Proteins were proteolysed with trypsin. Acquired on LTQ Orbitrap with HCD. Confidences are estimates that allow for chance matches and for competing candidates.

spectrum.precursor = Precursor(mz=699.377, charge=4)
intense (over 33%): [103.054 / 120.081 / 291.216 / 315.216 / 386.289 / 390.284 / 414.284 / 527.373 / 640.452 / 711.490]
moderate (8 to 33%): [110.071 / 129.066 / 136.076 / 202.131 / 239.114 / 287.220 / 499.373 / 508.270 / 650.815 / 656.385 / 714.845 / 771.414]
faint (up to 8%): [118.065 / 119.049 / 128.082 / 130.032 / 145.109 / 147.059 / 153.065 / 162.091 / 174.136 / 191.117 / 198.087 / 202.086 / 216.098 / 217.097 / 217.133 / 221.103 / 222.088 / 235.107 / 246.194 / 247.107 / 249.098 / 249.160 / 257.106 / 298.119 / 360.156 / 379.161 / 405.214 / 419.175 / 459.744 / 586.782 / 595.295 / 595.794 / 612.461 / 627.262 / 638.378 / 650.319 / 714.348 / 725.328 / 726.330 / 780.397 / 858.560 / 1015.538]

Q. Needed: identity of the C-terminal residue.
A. Lysine, i.e. K.

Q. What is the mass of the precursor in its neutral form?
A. Computed: 2793.479 Da. Method: (m/z − 1.00728) × 4.

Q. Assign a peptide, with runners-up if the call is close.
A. (itraq4)-GLVLIAFSQYLQQC(pam)PFDEHVK(itraq4) (0.90)

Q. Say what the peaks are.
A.
* 414.284 = b3
* 527.373 = b4
* 120.081 = immonium F
* 711.490 = b6
* 291.216 = y1
* 390.284 = y2
* 640.452 = b5
* 315.216 = b2
* 386.289 = a3
* 136.076 = immonium Y
* 508.270 = y7²⁺
* 499.373 = a4
* 714.845 = y10-NH3²⁺
* 656.385 = y4
* 202.131 = b1
* 650.815 = y9-NH3²⁺
* 287.220 = a2
* 771.414 = y5
* 110.071 = immonium H
* 459.744 = y6²⁺
* 216.098 = SQ internal
* 360.156 = PFD internal
* 145.109 = whole tag
* 638.378 = y4-H2O
* 725.328 = PFDEHV internal
* 1015.538 = y7
* 405.214 = QYL internal
* 198.087 = SQ-H2O internal
* 379.161 = SQY internal
* 174.136 = a1
* 714.348 = y10-H2O²⁺
* 595.295 = y8²⁺
* 586.782 = y8-NH3²⁺
* 650.319 = y9-H2O²⁺
* 419.175 = C(pam)PF internal
* 217.097 = FS-H2O internal
* 235.107 = FS internal
* 612.461 = a5
* 858.560 = b7

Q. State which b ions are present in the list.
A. b1, b2, b3, b4, b5, b6 and b7.